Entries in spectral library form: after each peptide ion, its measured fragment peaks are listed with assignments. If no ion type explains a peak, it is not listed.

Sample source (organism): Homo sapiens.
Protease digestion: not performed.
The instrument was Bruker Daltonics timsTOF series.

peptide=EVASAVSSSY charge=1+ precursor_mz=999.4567
[
moz:387.19 | ab:0.13 | label:b4
moz:440.21 | ab:0.32 | label:b5-H2O
moz:458.22 | ab:0.72 | label:b5
moz:529.29 | ab:0.22 | label:a6
moz:539.27 | ab:0.13 | label:b6-H2O
moz:542.23 | ab:0.47 | label:y5
moz:557.29 | ab:1.00 | label:b6
moz:613.25 | ab:0.22 | label:y6
moz:626.29 | ab:0.18 | label:b7-H2O
moz:644.32 | ab:0.31 | label:b7
moz:645.32 | ab:0.19 | label:b7 iso1
moz:700.30 | ab:0.21 | label:y7
moz:731.34 | ab:0.12 | label:b8
moz:800.35 | ab:0.19 | label:b9-H2O
moz:818.37 | ab:0.17 | label:b9
]
Confidence in the match: 0.99

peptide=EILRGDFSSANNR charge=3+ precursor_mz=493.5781
[
moz:329.15 | ab:0.07 | label:internal RGD
moz:386.17 | ab:0.05 | label:y3-NH3
moz:403.20 | ab:0.28 | label:y3
moz:457.21 | ab:0.02 | label:y4-NH3
moz:474.24 | ab:0.40 | label:y4
moz:543.26 | ab:0.05 | label:y5-H2O
moz:544.24 | ab:0.08 | label:y5-NH3
moz:551.33 | ab:0.08 | label:b5-H2O
moz:561.27 | ab:0.97 | label:y5
moz:648.30 | ab:0.49 | label:y6
moz:666.35 | ab:1.00 | label:b6-H2O
moz:675.34 | ab:0.07 | label:y12 2+
moz:684.37 | ab:0.28 | label:b6
moz:685.36 | ab:0.03 | label:b6 iso1
moz:777.34 | ab:0.02 | label:y7-H2O
moz:795.36 | ab:0.05 | label:y7
moz:803.44 | ab:0.09 | label:a7
moz:813.42 | ab:0.38 | label:b7-H2O
moz:831.43 | ab:0.24 | label:b7
moz:900.45 | ab:0.27 | label:b8-H2O
moz:918.46 | ab:0.03 | label:b8
moz:950.40 | ab:0.03 | label:y9-NH3
moz:967.42 | ab:0.02 | label:y9
moz:987.47 | ab:0.03 | label:b9-H2O
moz:1005.48 | ab:0.03 | label:b9
moz:1123.52 | ab:0.07 | label:y10
moz:1218.59 | ab:0.07 | label:y11-H2O
moz:1236.60 | ab:0.82 | label:y11
]
Confidence in the match: 0.99

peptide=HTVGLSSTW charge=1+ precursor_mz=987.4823
[
moz:395.20 | ab:0.09 | label:b4
moz:508.28 | ab:0.32 | label:b5
moz:577.30 | ab:0.20 | label:b6-H2O
moz:664.33 | ab:0.09 | label:b7-H2O
moz:682.34 | ab:0.25 | label:b7
moz:749.37 | ab:0.26 | label:y7
moz:765.37 | ab:0.17 | label:b8-H2O
moz:850.41 | ab:0.17 | label:y8
moz:969.47 | ab:1.00 | label:precursor-H2O
]
Confidence in the match: 0.99

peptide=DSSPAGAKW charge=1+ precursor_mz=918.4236
[
moz:297.15 | ab:0.05 | label:internal PAGA
moz:333.18 | ab:0.18 | label:y2
moz:387.15 | ab:0.03 | label:b4
moz:404.22 | ab:0.07 | label:y3
moz:425.25 | ab:0.35 | label:internal PAGAK
moz:458.18 | ab:0.03 | label:b5
moz:461.24 | ab:0.25 | label:y4
moz:497.19 | ab:0.08 | label:b6-H2O
moz:515.21 | ab:0.10 | label:b6
moz:532.28 | ab:0.04 | label:y5
moz:558.25 | ab:0.10 | label:a7
moz:568.23 | ab:0.36 | label:b7-H2O
moz:586.24 | ab:0.59 | label:b7
moz:629.34 | ab:1.00 | label:y6
moz:698.35 | ab:0.04 | label:y7-H2O
moz:714.34 | ab:0.15 | label:b8
moz:716.36 | ab:0.21 | label:y7
moz:803.40 | ab:0.33 | label:y8
moz:900.42 | ab:0.40 | label:precursor-H2O
]
Confidence in the match: 0.99

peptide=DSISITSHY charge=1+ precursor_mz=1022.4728
[
moz:288.15 | ab:0.25 | label:a3
moz:302.17 | ab:0.20 | label:internal SIT
moz:319.14 | ab:0.34 | label:y2
moz:403.18 | ab:0.17 | label:b4
moz:406.16 | ab:0.37 | label:y3
moz:498.25 | ab:0.38 | label:b5-H2O
moz:507.21 | ab:0.89 | label:y4
moz:620.29 | ab:0.35 | label:y5
moz:707.32 | ab:0.27 | label:y6
moz:820.43 | ab:0.35 | label:y7
moz:823.40 | ab:1.00 | label:b8-H2O
moz:841.39 | ab:0.51 | label:b8
moz:1004.46 | ab:0.69 | label:precursor-H2O
]
Confidence in the match: 0.99